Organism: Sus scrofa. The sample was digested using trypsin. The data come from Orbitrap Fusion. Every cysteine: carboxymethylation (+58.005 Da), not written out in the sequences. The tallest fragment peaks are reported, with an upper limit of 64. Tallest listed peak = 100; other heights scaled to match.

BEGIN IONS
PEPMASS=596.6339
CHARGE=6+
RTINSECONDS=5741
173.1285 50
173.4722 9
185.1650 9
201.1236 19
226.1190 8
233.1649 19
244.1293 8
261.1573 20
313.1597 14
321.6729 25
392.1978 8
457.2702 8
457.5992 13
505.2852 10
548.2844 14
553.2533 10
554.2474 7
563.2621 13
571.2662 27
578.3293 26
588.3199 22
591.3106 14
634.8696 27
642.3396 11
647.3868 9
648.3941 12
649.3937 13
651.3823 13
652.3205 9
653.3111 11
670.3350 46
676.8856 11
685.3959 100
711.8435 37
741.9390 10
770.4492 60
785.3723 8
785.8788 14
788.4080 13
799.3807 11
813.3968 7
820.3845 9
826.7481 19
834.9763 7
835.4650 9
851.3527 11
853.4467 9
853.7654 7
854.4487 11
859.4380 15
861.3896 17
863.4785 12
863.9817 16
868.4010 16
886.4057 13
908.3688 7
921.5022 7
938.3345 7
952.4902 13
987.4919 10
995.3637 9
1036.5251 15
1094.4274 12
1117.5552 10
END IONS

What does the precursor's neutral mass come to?
Neutral mass: 3573.760 Da; formula: (m/z − 1.00728) × 6.

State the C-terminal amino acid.
It is lysine (K).

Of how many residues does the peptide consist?
The peptide has 31 residues.

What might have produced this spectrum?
{"FAHTNVESLVDKYDDDGEGITLFRPLHLMNK": 0.99}

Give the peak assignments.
{"261.1573": "y2 +NK", "392.1978": "y3 +M", "505.2852": "y4 +L", "642.3396": "y5 +H", "321.6729": "y5++", "578.3293": "y9++", "634.8696": "y10++ +L", "685.3959": "y11++ +T", "457.2702": "y11+++", "741.9390": "y12++ +I", "770.4492": "y13++ +G", "834.9763": "y14++ +E", "863.4785": "y15++ +G", "1117.5552": "y19++", "859.4380": "y22+++ +VDK", "571.2662": "b5", "670.3350": "b6 +V", "799.3807": "b7 +E", "886.4057": "b8 +S", "244.1293": "y2-NH3", "313.1597": "y5-NH3++", "676.8856": "y11-NH3++", "553.2533": "b5-H2O", "652.3205": "b6-H2O", "653.3111": "b6-NH3", "868.4010": "b8-H2O", "173.1285": "int(SL-CO)", "201.1236": "int(SL)", "863.9817": "y15++ isotope"}

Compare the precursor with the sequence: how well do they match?
m/z (calc) = 596.6333; error = +1.0 ppm.